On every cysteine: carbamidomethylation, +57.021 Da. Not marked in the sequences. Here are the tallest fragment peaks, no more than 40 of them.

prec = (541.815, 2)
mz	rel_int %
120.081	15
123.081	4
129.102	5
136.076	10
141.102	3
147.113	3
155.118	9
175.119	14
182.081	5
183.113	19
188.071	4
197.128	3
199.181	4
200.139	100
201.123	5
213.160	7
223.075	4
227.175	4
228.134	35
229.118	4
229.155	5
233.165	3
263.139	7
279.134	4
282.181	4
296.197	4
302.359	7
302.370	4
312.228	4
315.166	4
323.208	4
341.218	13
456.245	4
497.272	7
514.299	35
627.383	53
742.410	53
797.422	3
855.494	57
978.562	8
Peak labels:
- y1, 175.119
- LL-CO internal, 199.181
- a2, 200.139
- LD-CO internal, 201.123
- LL internal, 227.175
- b2, 228.134
- LD internal, 229.118
- b3-H2O, 323.208
- b3, 341.218
- b4, 456.245
- y4-NH3, 497.272
- y4, 514.299
- y5, 627.383
- y6, 742.410
- y7, 855.494
Call: NLLDLPLER, secure, 99%
Calculated monoisotopic mass: 1081.6132 Da; Bonds covered: 5 of 8; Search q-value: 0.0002; Measured neutral mass: 1081.615 Da; Peptide ends: one end was not made by the enzyme; Residues whose order the peaks leave open: N1-L2, P6-E8

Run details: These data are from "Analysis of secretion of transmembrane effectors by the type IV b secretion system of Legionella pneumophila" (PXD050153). This sample is of Legionella pneumophila origin. Digested with trypsin. The spectra come from Q Exactive, and fragmentation was by HCD.